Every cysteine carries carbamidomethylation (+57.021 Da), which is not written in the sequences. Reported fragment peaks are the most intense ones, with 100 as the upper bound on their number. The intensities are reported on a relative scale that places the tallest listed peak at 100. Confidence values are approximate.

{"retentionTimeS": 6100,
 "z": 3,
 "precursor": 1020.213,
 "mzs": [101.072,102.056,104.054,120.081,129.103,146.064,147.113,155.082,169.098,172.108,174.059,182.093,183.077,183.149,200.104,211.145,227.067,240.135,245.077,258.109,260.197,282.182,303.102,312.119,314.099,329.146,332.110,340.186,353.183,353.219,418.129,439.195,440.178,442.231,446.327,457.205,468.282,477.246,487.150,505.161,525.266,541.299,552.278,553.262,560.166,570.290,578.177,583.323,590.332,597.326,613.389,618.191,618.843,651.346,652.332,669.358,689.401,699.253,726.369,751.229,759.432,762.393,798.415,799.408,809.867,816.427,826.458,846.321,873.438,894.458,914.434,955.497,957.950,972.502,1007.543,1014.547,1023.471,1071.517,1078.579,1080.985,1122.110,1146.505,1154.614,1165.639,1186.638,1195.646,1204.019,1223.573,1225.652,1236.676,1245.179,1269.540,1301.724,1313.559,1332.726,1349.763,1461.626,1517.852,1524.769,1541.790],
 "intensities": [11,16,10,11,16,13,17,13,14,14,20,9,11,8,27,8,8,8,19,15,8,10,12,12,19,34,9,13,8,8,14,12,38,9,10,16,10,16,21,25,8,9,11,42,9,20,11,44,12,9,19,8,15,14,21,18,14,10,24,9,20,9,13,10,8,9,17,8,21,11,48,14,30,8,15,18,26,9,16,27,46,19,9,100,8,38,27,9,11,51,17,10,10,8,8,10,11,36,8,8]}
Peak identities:
mz,ion
147.11,y1
477.25,y4
590.33,y5
689.40,y6
826.46,y7
955.50,y8
1165.64,y10
583.32,y10 2+
1236.68,y11
618.84,y11 2+
1349.76,y12
1517.85,y14
759.43,y14 2+
1122.11,y20 2+
1195.65,y21 2+
1245.18,y22 2+
1301.72,y23 2+
200.10,b2
329.15,b3
457.21,b4
570.29,b5
669.36,b6
816.43,b7
1541.79,b13
129.10,y1-H2O
1332.73,y12-NH3
1186.64,y21-H2O 2+
182.09,b2-H2O
183.08,b2-NH3
312.12,b3-NH3
439.20,b4-H2O
440.18,b4-NH3
552.28,b5-H2O
553.26,b5-NH3
651.35,b6-H2O
652.33,b6-NH3
798.42,b7-H2O
799.41,b7-NH3
1524.77,b13-NH3
762.39,b13-H2O 2+
101.07,a1
172.11,a2
1014.55,precursor-NH3 3+
169.10,PA internal
183.15,PL-CO internal
211.15,PL internal
258.11,EQ internal
282.18,PAI internal
340.19,PLE internal
353.22,PAIA internal
442.23,AEQL internal
468.28,PLEK internal
597.33,PLEKE internal
726.37,PLEKEE internal
102.06,imm(E)
120.08,imm(F)
Interpretation: QAEQLVFPLEKEEPAIAPIEHVLSGWK - 99%
Chemical formula: C142H220N34O41; Source protein: U3 small nucleolar RNA-associated protein 14 homolog A (UTP14A, Q9BVJ6); Location: 153-179; Observed mass: 3057.617 Da; Order taken from the database: Q1-A2, P8-E13, P14-A15, P18-I19, S24-W26

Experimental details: This one is from Homo sapiens. Sample details: material: bladder tissue; method: LC-MS/MS, Q Exactive HF. The proteins had been digested by trypsin. Ions fragmented via HCD.